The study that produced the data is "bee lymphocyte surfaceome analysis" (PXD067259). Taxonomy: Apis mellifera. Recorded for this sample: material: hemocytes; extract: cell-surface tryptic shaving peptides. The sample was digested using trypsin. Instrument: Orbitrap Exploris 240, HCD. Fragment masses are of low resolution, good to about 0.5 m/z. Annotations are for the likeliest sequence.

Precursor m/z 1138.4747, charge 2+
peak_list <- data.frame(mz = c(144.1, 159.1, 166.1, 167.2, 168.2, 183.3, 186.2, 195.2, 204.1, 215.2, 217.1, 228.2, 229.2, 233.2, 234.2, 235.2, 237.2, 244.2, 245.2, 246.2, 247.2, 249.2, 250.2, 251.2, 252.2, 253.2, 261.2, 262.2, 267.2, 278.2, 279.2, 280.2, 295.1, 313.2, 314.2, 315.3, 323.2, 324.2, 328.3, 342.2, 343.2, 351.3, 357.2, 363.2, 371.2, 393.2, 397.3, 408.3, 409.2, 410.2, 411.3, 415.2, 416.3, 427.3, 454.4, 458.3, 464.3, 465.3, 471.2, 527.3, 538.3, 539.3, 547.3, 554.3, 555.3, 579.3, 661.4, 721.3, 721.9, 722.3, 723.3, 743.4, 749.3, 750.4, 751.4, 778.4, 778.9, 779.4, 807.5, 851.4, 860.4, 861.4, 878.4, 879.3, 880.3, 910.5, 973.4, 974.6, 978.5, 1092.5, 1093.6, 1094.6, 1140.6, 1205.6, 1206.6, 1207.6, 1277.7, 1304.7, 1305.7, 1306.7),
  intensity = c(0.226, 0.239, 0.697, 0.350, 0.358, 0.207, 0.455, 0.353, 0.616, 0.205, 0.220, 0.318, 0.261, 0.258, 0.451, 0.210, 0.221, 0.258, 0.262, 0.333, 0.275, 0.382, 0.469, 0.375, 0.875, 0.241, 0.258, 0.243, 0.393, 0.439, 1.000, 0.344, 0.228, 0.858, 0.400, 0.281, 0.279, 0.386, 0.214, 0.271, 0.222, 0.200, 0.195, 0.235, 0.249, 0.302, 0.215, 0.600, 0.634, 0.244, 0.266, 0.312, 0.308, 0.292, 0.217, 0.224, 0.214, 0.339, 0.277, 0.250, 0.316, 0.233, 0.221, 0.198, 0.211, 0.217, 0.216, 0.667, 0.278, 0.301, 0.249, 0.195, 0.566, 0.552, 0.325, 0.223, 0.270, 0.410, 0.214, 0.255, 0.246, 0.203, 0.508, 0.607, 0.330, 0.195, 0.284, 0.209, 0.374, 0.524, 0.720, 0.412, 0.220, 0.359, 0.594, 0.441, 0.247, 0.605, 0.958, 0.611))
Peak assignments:
166.1  y1 +M(ox)
313.2  y2 +F
427.3  y3 +N
721.3  y5 +YM
279.2  b2 +YD
408.3  b3 +E
555.3  b4 +F
749.3  b6 +GH
878.4  b7 +E
1092.5  b9 +VD
1205.6  b10 +L
1304.7  b11 +V
295.1  y2-H2O
261.2  b2-H2O
860.4  b7-H2O
527.3  a4
Sequences that fit:
1) YDEFGHEVDLVHNYMNFM(ox) | 0.95
Modified residues: oxidation on M18
Calculated monoisotopic mass: 2274.9350 Da
Explained intensity: 22%
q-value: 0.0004
Species: Apis mellifera
Measured neutral mass: 2274.935 Da
Peptide ends: one end was not made by the enzyme